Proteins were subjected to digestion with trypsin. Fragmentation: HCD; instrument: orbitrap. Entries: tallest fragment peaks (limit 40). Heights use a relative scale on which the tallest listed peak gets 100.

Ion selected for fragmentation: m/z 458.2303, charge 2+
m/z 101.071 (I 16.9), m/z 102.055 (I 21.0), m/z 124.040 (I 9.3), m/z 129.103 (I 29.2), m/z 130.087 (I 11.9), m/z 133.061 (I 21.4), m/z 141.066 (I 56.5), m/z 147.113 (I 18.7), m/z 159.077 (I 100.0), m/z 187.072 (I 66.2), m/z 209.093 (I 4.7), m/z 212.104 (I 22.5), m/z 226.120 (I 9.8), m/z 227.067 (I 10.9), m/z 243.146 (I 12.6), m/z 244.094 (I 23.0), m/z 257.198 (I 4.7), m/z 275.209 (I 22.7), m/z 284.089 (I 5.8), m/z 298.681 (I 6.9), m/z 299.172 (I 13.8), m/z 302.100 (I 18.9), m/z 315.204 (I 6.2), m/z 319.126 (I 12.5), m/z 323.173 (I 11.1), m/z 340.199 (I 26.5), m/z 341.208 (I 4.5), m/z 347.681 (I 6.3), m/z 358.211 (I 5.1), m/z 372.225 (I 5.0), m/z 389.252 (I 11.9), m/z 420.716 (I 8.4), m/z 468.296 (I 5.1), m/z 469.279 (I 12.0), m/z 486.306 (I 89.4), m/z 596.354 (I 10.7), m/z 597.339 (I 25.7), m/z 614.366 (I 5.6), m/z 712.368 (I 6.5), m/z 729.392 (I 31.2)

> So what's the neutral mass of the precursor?
Computed: 914.446 Da. Method: (m/z − 1.00728) × 2.

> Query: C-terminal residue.
Lysine [K].

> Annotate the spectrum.
- 147.113: y1
- 275.209: y2
- 389.252: y3
- 486.306: y4
- 614.366: y5
- 729.392: y6
- 187.072: b2
- 302.100: b3
- 129.103: y1-H2O
- 130.087: y1-NH3
- 257.198: y2-H2O
- 372.225: y3-NH3
- 468.296: y4-H2O
- 469.279: y4-NH3
- 597.339: y5-NH3
- 299.172: y5-NH3²⁺
- 712.368: y6-NH3
- 420.716: y7-H2O²⁺
- 284.089: b3-H2O
- 159.077: a2
- 212.104: PN internal
- 226.120: QP internal
- 243.146: NK internal
- 244.094: DQ internal
- 340.199: PNK internal
- 101.071: Imm-Q
- 102.055: Imm-E

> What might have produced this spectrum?
GEDQPNKK
How sure: confident, 99%

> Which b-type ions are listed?
b2 and b3.

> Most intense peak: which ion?
m/z 159.077 is labelled a2, which refers to the first 2 residues (GE), charge 1+, minus CO.

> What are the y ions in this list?
y1, y2, y3, y4, y5 and y6.

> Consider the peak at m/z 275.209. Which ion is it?
m/z 275.209 represents y2, namely the last 2 residues (KK), charge 1+.